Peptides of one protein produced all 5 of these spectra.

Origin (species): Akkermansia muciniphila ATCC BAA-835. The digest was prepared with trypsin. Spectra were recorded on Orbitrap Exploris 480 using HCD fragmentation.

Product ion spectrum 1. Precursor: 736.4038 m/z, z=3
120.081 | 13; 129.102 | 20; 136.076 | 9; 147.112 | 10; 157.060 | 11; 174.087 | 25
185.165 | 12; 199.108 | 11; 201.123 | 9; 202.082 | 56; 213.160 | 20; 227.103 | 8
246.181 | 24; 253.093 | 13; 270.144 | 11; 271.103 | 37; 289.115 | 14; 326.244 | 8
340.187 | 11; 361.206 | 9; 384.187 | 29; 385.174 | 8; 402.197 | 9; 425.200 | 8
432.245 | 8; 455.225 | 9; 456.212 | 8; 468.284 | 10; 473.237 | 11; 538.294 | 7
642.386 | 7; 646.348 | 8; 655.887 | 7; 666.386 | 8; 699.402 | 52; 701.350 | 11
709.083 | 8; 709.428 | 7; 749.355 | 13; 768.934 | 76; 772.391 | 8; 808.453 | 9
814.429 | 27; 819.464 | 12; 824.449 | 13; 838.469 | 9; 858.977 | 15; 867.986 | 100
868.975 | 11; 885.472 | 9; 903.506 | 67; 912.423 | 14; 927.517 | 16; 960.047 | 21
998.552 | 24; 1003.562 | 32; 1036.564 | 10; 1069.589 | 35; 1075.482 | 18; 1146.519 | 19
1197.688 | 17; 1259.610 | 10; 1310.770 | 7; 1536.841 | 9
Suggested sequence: NSSLAPTPELKAAIDGPLADVK (0.99)
Fragment assignments: y1-H2O = 129.102; y1 = 147.112; a2 = 174.087; int. PT = 199.108; int. SL = 201.123; b2 = 202.082; int. PE = 227.103; y2 = 246.181; int. APT = 270.144; b3-H2O = 271.103; b3 = 289.115; int. PEL = 340.187; y3 = 361.206; b4-H2O = 384.187; b4-NH3 = 385.174; b4 = 402.197; int. PTPE = 425.200; y4 = 432.245; b5-H2O = 455.225; b5-NH3 = 456.212; int. PELK = 468.284; b5 = 473.237; y6 = 642.386; y13²⁺ = 655.887; int. PTPELK = 666.386; y7 = 699.402; y15²⁺ = 768.934; y8 = 814.429; y16²⁺ = 819.464; y17-H2O²⁺ = 858.977; y17²⁺ = 867.986; y18²⁺ = 903.506; y9 = 927.517; y19²⁺ = 960.047; y10 = 998.552; y20²⁺ = 1003.562; y11 = 1069.589; y12 = 1197.688; y13 = 1310.770

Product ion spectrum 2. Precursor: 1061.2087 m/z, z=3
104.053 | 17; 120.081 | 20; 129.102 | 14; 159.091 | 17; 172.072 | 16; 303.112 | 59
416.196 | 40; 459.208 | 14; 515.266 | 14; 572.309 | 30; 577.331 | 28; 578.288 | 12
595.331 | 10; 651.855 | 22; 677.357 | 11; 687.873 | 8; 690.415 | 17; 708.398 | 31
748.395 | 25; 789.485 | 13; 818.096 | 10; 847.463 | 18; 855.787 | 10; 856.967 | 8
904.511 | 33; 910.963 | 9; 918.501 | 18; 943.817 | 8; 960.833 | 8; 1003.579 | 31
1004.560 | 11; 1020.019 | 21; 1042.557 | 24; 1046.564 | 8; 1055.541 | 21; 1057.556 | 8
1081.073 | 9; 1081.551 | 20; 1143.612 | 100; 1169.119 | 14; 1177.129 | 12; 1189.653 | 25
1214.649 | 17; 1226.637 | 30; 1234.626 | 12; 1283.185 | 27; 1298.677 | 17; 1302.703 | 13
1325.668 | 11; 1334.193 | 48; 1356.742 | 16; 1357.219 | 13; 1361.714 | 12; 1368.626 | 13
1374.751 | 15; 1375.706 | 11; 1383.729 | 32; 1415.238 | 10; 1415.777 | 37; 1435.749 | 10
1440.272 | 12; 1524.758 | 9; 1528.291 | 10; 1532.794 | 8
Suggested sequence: NGMLVAQDFFRKNGLEFAPQAVAVTGTGSR (0.99)
Fragment assignments: imm(M) = 104.053; imm(F) = 120.081; b2 = 172.072; b3 = 303.112; b4 = 416.196; b5 = 515.266; y12²⁺ = 572.309; y6 = 578.288; y7 = 677.357; y8 = 748.395; y9 = 847.463; b16²⁺ = 910.963; y10 = 918.501; b18²⁺ = 1020.019; y11 = 1046.564; p-NH3³⁺ = 1055.541; y12 = 1143.612; y22²⁺ = 1177.129; y13 = 1214.649; y23²⁺ = 1234.626; y24²⁺ = 1298.677; y25-NH3²⁺ = 1325.668; y25²⁺ = 1334.193; y14 = 1361.714; y26²⁺ = 1383.729; y27²⁺ = 1440.272

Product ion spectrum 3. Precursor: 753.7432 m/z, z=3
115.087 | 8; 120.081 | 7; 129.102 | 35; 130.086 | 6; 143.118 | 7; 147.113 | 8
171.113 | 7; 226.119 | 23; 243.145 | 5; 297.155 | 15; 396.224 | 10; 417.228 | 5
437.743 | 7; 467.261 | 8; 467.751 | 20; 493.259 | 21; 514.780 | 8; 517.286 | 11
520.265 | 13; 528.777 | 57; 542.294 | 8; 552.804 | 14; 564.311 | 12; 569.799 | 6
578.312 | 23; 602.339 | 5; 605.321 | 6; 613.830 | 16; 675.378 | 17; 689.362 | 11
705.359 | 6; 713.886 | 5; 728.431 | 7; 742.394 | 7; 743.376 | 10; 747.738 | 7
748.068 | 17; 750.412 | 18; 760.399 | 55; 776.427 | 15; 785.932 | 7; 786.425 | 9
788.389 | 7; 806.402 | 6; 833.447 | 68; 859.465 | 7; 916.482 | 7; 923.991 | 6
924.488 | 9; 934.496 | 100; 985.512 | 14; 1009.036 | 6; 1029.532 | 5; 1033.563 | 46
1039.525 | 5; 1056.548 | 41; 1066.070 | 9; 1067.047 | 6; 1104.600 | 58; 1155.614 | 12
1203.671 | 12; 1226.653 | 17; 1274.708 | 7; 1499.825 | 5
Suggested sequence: KNGLEFAPQAVAVTGTGSRLDK (0.99)
Fragment assignments: imm(F) = 120.081; y1-H2O = 129.102; y1-NH3 = 130.086; int. GL-CO = 143.118; y1 = 147.113; int. GL = 171.113; b2-NH3 = 226.119; b2 = 243.145; int. APQ = 297.155; b4-NH3 = 396.224; y8²⁺ = 417.228; int. PQAVA = 467.261; y9²⁺ = 467.751; b9²⁺ = 493.259; y10²⁺ = 517.286; b10-NH3²⁺ = 520.265; b10²⁺ = 528.777; b5 = 542.294; y11²⁺ = 552.804; b11-NH3²⁺ = 569.799; b11²⁺ = 578.312; y12²⁺ = 602.339; b12-NH3²⁺ = 605.321; b12²⁺ = 613.830; y6 = 675.378; b6 = 689.362; b14²⁺ = 713.886; b15²⁺ = 742.394; b7-NH3 = 743.376; p-H2O³⁺ = 747.738; p-NH3³⁺ = 748.068; y15²⁺ = 750.412; b7 = 760.399; y7 = 776.427; y16²⁺ = 785.932; y8 = 833.447; y17²⁺ = 859.465; y9-H2O = 916.482; y18²⁺ = 923.991; y18²⁺+i = 924.488; y9 = 934.496; b9 = 985.512; y20²⁺ = 1009.036; y10 = 1033.563; b10-NH3 = 1039.525; b10 = 1056.548; y21²⁺ = 1066.070; y11 = 1104.600; b11 = 1155.614; y12 = 1203.671; b12 = 1226.653; y13 = 1274.708; y15 = 1499.825

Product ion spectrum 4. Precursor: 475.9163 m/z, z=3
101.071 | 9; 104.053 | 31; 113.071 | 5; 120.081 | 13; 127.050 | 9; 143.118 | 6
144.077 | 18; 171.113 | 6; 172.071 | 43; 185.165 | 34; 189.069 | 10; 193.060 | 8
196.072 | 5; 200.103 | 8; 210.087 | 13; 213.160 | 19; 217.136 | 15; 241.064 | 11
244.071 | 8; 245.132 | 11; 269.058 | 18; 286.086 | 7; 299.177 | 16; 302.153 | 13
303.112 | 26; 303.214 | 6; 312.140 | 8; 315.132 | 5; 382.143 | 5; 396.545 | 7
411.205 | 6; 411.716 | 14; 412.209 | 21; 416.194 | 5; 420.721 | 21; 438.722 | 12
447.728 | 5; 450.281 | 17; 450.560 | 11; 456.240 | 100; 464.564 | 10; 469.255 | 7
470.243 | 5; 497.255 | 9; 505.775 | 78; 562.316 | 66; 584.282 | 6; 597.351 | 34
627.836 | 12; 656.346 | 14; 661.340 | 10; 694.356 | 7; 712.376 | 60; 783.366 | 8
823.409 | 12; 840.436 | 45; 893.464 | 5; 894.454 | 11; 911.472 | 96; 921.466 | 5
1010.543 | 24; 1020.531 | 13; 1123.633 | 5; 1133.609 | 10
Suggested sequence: NGMLVAQDFFRK (0.99)
Fragment assignments: imm(Q) = 101.071; imm(M) = 104.053; imm(F) = 120.081; int. VA-CO = 143.118; a2 = 144.077; int. VA = 171.113; b2 = 172.071; int. LV-CO = 185.165; int. GM = 189.069; int. AQ = 200.103; int. LV = 213.160; int. ML-CO = 217.136; int. ML = 245.132; b3-NH3 = 286.086; y4²⁺ = 299.177; int. GML = 302.153; b3 = 303.112; y2 = 303.214; int. AQD = 315.132; y6-H2O²⁺ = 411.716; y6-NH3²⁺ = 412.209; b4 = 416.194; y6²⁺ = 420.721; y7-NH3²⁺ = 447.728; y3 = 450.281; y7²⁺ = 456.240; p-NH3³⁺ = 470.243; b5-H2O = 497.255; y8²⁺ = 505.775; y9²⁺ = 562.316; y4 = 597.351; y10²⁺ = 627.836; y11²⁺ = 656.346; y5 = 712.376; y6-NH3 = 823.409; y6 = 840.436; y7-H2O = 893.464; y7-NH3 = 894.454; y7 = 911.472; y8 = 1010.543; y9 = 1123.633

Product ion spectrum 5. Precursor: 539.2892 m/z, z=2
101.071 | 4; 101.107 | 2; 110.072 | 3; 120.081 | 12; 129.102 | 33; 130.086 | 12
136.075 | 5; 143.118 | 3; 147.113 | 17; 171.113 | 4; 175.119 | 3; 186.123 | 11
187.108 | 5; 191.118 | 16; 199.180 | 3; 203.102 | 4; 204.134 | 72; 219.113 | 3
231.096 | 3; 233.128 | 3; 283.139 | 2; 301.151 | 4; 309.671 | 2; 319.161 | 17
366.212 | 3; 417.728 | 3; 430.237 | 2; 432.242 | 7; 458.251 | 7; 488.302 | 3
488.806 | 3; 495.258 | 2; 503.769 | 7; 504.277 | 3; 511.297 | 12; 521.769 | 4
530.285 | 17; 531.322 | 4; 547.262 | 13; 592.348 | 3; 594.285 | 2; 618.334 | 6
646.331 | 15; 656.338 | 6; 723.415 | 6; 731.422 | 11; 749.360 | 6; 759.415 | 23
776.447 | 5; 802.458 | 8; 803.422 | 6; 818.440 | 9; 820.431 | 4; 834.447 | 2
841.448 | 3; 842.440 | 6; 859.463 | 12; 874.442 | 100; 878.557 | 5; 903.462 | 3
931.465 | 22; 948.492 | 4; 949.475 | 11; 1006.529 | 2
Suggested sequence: AFGRDVLDGK (0.99)
Fragment assignments: imm(K) = 101.107; imm(F) = 120.081; y1-H2O = 129.102; y1-NH3 = 130.086; y1 = 147.113; y2-H2O = 186.123; y2-NH3 = 187.108; a2 = 191.118; y2 = 204.134; b2 = 219.113; y3-H2O = 301.151; y3 = 319.161; y8²⁺ = 430.237; y9-NH3²⁺ = 495.258; y9²⁺ = 503.769; p-H2O²⁺ = 530.285; b5 = 547.262; a6 = 618.334; b6 = 646.331; a7 = 731.422; b7 = 759.415; y8-H2O = 841.448; y8-NH3 = 842.440; y8 = 859.463; b8 = 874.442; a9 = 903.462; b9 = 931.465; y9 = 1006.529

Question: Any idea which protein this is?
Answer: Glucose-6-phosphate isomerase (pgi, B2UNS2).

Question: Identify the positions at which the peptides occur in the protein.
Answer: NSSLAPTPELKAAIDGPLADVK (71-92), AFGRDVLDGK (93-102), NGMLVAQDFFRK (179-190), NGMLVAQDFFRKNGLEFAPQAVAVTGTGSR (179-208), KNGLEFAPQAVAVTGTGSRLDK (190-211).

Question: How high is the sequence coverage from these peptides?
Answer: 65 of 515 amino acid residues (13%).